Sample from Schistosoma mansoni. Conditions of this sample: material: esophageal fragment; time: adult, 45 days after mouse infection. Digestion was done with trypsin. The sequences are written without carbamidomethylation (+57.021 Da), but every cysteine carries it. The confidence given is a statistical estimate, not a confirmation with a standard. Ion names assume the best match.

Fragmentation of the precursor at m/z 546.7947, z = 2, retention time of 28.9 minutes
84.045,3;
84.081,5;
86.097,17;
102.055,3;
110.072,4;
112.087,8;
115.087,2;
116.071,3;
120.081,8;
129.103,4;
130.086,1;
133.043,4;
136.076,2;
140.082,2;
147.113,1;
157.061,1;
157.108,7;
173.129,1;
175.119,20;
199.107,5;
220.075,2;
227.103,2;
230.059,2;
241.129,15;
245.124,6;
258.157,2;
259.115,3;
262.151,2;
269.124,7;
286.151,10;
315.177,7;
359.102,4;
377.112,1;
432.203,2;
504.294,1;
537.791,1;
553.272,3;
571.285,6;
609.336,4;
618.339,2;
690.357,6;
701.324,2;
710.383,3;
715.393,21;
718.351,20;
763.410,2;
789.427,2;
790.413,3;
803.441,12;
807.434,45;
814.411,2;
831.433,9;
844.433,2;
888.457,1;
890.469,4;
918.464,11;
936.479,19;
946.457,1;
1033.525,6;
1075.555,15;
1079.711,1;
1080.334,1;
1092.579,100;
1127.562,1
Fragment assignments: 175.119 [y1+], 262.151 [y2+], 609.336 [y5+], 710.383 [y6+], 807.434 [y7+], 936.479 [y8+], 286.151 [b2+], 571.285 [b5+], 718.351 [b6+], 831.433 [b7+], 918.464 [b8+], 157.108 [y1-H2O+], 245.124 [y2-NH3+], 504.294 [y4-H2O+], 789.427 [y7-H2O+], 790.413 [y7-NH3+], 269.124 [b2-NH3+], 553.272 [b5-H2O+], 701.324 [b6-NH3+], 814.411 [b7-NH3+], 258.157 [a2+], 690.357 [a6+], 803.441 [a7+], 890.469 [a8+], 537.791 [p-H2O++], 1092.579 [p+], 199.107 [internal PT], 227.103 [internal EP], 84.045 [immonium E-H2O], 86.097 [immonium L/I], 102.055 [immonium E], 112.087 [immonium R-NH3], 120.081 [immonium F]
Proposed peptide: REPTSFISR
Probability correct: 0.99
Close rivals: -
Molecular formula: C47H77N15O15 | Error: +2.3 ppm | Share of listed intensity explained: 74% | Backbone bonds with an ion: 8 of 8 | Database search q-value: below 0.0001 | Source protein: Putative profilin splice variant 4 (PFN1, G4VTE3) | Protein positions: 73-81 | Taxon: Schistosoma mansoni | Observed mass: 1091.575 Da | Stretches of unproven order: none